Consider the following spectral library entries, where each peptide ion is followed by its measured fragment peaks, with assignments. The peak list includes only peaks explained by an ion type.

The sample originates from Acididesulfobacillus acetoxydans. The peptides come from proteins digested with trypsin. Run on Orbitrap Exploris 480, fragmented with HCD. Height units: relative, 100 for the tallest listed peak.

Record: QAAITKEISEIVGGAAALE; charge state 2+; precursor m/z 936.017
157.136 59 AI-CO internal
185.131 43 AI internal
200.103 65 b(2)
257.129 72 GGAA internal
261.148 52 y(2)
271.143 56 b(3)
536.293 69 b(10)²⁺
588.304 60 y(7)
662.374 52 b(13)-NH3²⁺
699.393 90 b(14)²⁺
734.913 60 b(15)²⁺
735.409 100 y(15)-H2O²⁺
742.420 58 b(7)
837.506 53 b(8)-H2O
855.492 59 b(8)
927.500 64 precursor-NH3²⁺
1071.572 68 b(10)
1167.644 66 b(11)-NH3
Probability: 99%

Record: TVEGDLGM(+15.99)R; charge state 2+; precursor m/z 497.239
102.056 5 immonium E
112.087 4 immonium R-NH3
173.129 100 a(2)
175.119 14 y(1)
201.124 29 b(2)
379.178 9 y(3)
428.263 7 y(4)-CH4SO
492.260 7 y(4)
600.311 15 y(6)-CH4SO
664.308 14 y(6)
729.352 53 y(7)-CH4SO
793.355 39 y(7)
Probability: 99%

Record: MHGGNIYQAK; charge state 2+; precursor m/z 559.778
101.072 12 immonium Q
104.054 11 immonium M
110.072 34 immonium H
129.103 54 y(1)-H2O
130.087 10 y(1)-NH3
136.076 28 immonium Y
147.114 20 y(1)
195.088 5 HG internal
200.141 4 y(2)-H2O
218.151 30 y(2)
241.113 24 a(2)
269.108 93 b(2)
292.131 8 YQ internal
326.131 8 b(3)
328.200 8 y(3)-H2O
329.186 10 y(3)-NH3
342.179 9 GGNI internal
346.212 15 y(3)
366.153 6 HGGN internal
485.742 9 y(9)-NH3²⁺
494.257 83 y(9)²⁺
497.198 6 b(5)
509.273 21 y(4)
610.278 28 b(6)
773.344 13 b(7)
793.426 13 y(7)
833.415 6 y(8)-NH3
850.448 100 y(8)
987.505 11 y(9)
Probability: 99%